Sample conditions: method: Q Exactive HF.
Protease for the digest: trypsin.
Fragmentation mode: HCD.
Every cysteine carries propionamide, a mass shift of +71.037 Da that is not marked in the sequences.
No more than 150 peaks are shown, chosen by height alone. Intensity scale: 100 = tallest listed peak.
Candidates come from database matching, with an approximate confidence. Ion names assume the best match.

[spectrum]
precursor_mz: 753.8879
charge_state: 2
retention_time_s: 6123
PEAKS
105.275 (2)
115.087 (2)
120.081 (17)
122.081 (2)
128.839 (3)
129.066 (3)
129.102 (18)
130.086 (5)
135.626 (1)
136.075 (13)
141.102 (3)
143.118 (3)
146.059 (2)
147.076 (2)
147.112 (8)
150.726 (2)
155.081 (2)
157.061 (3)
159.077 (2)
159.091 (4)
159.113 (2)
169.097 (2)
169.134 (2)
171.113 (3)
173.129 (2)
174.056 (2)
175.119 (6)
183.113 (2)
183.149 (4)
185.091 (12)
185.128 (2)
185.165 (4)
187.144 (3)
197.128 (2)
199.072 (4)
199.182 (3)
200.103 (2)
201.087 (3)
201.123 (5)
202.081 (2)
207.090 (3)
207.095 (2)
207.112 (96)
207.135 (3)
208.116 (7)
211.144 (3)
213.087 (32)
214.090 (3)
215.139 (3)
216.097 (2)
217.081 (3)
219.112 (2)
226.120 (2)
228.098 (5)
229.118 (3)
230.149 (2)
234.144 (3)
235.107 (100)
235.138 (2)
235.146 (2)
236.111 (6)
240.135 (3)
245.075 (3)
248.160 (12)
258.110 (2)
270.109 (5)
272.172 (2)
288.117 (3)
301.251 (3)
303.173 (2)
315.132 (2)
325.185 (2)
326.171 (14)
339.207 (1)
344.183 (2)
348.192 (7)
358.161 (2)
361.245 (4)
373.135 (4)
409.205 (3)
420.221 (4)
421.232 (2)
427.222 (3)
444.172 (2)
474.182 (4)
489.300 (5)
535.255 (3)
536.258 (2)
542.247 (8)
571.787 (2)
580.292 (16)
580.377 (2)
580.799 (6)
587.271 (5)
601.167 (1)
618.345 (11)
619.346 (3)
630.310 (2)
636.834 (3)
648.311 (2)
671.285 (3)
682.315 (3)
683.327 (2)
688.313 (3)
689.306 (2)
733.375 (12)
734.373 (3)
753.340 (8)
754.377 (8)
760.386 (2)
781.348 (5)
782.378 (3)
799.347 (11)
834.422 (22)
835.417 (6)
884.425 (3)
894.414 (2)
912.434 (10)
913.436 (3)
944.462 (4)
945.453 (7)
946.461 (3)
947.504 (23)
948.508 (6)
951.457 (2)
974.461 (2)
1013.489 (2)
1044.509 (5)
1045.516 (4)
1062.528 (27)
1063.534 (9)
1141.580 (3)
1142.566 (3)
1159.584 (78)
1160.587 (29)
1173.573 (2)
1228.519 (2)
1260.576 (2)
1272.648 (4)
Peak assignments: y1 +K 147.112 | y2 +T 248.160 | y3 +I 361.245 | y4 +Q 489.300 | y5 +E 618.345 | y6 +D 733.375 | y7 +T 834.422 | y8 +L 947.504 | y9 +D 1062.528 | y10 +P 1159.584 | y10++ 580.292 | y11 +L 1272.648 | y11++ 636.834 | b2 +SF 235.107 | b3 +L 348.192 | y1-H2O 129.102 | y1-NH3 130.086 | y2-H2O 230.149 | y7-NH3++ 409.205 | y9-H2O 1044.509 | y10-H2O 1141.580 | y10-NH3 1142.566 | y10-NH3++ 571.787 | a2 207.112 | int. LP-CO 183.149 | int. PD-CO 185.091 | int. LT-CO 187.144 | int. LT-H2O 197.128 | int. TD-H2O 199.072 | int. DL-CO 201.123 | int. LP 211.144 | int. PD 213.087 | int. LT 215.139 | int. TD 217.081 | int. DL 229.118 | int. DE 245.075 | int. EQ 258.110 | int. LPD 326.171 | int. DEQ 373.135 | int. TDEQ 474.182 | int. PDLTD 542.247 | int. PDLTDE 671.285 | imm F 120.081 | a2 M+1 208.116 | int. PD M+1 214.090 | b2 M+1 236.111 | y10++ M+1 580.799 | y5 M+1 619.346 | y6 M+1 734.373 | y8 M+1 948.508 | y9-H2O M+1 1045.516 | y9 M+1 1063.534 | y10 M+1 1160.587
Peptide call: SFLPDLTDEQITK 99%
Mass error: -0.1 ppm | Intensity explained: 72% | Bonds covered: 11 of 12 | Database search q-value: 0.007 | Specificity: one end was not made by the enzyme